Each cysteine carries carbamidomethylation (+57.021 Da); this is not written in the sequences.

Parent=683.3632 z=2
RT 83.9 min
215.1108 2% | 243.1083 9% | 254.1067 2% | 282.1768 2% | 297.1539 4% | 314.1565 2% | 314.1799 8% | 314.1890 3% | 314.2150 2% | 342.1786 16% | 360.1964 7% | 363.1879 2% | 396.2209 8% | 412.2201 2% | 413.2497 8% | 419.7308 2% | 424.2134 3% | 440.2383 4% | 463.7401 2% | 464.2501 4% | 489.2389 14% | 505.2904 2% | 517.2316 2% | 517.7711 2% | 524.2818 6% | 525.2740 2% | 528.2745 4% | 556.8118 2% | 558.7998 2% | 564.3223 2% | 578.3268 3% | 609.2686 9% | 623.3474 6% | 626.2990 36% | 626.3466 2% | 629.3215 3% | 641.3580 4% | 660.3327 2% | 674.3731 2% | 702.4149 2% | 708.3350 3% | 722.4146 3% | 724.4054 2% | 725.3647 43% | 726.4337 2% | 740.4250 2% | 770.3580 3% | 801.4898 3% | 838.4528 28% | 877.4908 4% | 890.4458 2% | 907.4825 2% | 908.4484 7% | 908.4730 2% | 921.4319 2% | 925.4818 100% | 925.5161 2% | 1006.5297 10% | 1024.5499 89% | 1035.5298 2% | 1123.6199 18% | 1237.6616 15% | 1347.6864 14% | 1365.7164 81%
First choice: LREEIVHEQGR
Match probability: 99%
Could also be: none found
Elemental formula: C57H96N20O19 | Monoisotopic mass: 1364.7161 Da | Precursor mass error: -3.1 ppm | Matched intensity: 41% | Bonds covered: 5 of 10 | Observed mass: 1364.712 Da
Identified fragments:
y2-NH3	215.1108
y3	360.1964
y6++	363.1879
y7++	419.7308
y4	489.2389
b4	528.2745
b9-H2O++	558.7998
y5-NH3	609.2686
b5-H2O	623.3474
y5	626.2990
b5	641.3580
y6-NH3	708.3350
b6-H2O	722.4146
y6	725.3647
b6	740.4250
y7	838.4528
b7	877.4908
b8	1006.5297
parent	1365.7164

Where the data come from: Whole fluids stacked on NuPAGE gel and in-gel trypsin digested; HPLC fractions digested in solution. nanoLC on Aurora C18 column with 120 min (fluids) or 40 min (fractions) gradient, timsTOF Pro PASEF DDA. The peptides result from digestion with trypsin. Mass spectrometer used: timsTOF Pro.